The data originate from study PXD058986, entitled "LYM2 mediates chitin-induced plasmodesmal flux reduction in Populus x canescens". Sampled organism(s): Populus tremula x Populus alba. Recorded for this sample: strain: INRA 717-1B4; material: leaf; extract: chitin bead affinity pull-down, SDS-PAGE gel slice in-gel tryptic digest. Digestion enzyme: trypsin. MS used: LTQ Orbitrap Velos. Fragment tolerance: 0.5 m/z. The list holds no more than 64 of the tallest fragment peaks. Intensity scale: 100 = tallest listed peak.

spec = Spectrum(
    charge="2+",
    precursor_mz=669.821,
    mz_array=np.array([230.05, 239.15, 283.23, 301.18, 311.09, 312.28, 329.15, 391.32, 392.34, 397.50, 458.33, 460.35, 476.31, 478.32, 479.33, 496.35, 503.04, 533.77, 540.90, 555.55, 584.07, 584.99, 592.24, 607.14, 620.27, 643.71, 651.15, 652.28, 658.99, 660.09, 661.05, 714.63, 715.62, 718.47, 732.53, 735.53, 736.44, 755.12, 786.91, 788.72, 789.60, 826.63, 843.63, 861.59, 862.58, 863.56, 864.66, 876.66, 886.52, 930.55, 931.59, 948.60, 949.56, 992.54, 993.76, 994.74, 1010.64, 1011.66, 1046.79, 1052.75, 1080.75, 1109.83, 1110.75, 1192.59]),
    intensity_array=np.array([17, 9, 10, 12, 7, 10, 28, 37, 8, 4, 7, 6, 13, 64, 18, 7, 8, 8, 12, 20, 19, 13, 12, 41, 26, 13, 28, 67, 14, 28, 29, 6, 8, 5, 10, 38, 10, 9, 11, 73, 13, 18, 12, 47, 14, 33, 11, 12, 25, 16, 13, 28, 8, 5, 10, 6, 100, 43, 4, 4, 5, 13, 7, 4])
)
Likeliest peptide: D(+57.02)GVFQQESPFK
How sure: 45%
Alternatives: (+57.02)-DGVFQQESPFK - 40%
Same sequence; the site is what is uncertain.
Measured neutral mass: 1337.627 Da
Annotated peaks for the first candidate: 230.05 = b2, 301.18 = a3, 311.09 = b3-H2O, 329.15 = b3, 391.32 = y3, 392.34 = y3 iso1, 458.33 = b4-H2O, 460.35 = y4-H2O, 476.31 = b4, 478.32 = y4, 479.33 = y4 iso1, 555.55 = y9++, 584.07 = y10++, 607.14 = y5, 661.05 = p-H2O++, 718.47 = y6-NH3, 732.53 = b6, 735.53 = y6, 736.44 = y6 iso1, 861.59 = b7, 862.58 = b7 iso1, 863.56 = y7, 864.66 = y7 iso1, 930.55 = b8-H2O, 948.60 = b8, 949.56 = b8 iso1, 992.54 = y8-H2O, 1010.64 = y8, 1011.66 = y8 iso1, 1109.83 = y9, 1110.75 = y9 iso1, 1192.59 = b10